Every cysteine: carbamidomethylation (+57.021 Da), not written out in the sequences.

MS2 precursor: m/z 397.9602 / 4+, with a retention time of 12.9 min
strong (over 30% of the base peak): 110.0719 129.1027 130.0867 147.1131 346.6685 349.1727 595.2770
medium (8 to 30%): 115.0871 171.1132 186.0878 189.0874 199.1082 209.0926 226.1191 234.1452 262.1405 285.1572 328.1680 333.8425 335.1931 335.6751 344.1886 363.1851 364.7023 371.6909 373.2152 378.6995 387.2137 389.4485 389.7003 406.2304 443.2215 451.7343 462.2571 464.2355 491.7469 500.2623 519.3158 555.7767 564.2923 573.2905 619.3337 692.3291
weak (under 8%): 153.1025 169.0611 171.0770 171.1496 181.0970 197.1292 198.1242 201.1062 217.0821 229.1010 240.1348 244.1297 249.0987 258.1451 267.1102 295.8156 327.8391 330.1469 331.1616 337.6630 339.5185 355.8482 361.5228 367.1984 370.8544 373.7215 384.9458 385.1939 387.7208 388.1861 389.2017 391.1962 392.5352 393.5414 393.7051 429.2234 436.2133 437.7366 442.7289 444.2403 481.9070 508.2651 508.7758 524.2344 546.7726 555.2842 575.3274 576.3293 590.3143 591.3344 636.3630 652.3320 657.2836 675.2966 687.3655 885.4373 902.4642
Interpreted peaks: 110.0719 [imm. H] | 129.1027 [y1-18] | 130.0867 [y1-17] | 147.1131 [y1] | 226.1191 [b2-18] | 244.1297 [b2] | 262.1405 [y2] | 331.1616 [y3-18] | 333.8425 [b8^3] | 335.6751 [y6-17^2] | 344.1886 [y6^2] | 349.1727 [y3] | 378.6995 [b6-17^2] | 387.2137 [b6^2] | 393.7051 [precursor-17^4] | 442.7289 [b7-18^2] | 443.2215 [b7-17^2] | 444.2403 [y4-18] | 451.7343 [b7^2] | 462.2571 [y4] | 491.7469 [b8-17^2] | 500.2623 [b8^2] | 508.2651 [DRVH internal] | 555.2842 [b9-18^2] | 555.7767 [b9-17^2] | 564.2923 [b9^2] | 573.2905 [y5-17] | 590.3143 [y5] | 619.3337 [b5-17] | 636.3630 [b5] | 687.3655 [y6] | 885.4373 [b7-17] | 902.4642 [b7]
Best hit: KDRVHHEPQLSDK
Estimated confidence: very strong
Lower-ranked matches: none
Chemical formula: C67H109N23O22; Theoretical neutral mass: 1587.8118 Da; Error: -0.0 ppm; Explained intensity: 42%; Backbone bonds with an ion: 9 of 12; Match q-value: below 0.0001; Source protein: Calumenin (Calu, O35887); Protein positions: 25-37; Species: Mus musculus; Stretches of unproven order: K1-D2, R3-H5

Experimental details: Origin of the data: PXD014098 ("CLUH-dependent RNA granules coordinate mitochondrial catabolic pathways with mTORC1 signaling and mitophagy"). Sample origin: Mus musculus. Recorded for this sample: material: primary hepatocytes; genotype: liver-specific Cluh knockout. For digestion, trypsin was used. Note that the data were acquired on Q Exactive with HCD fragmentation.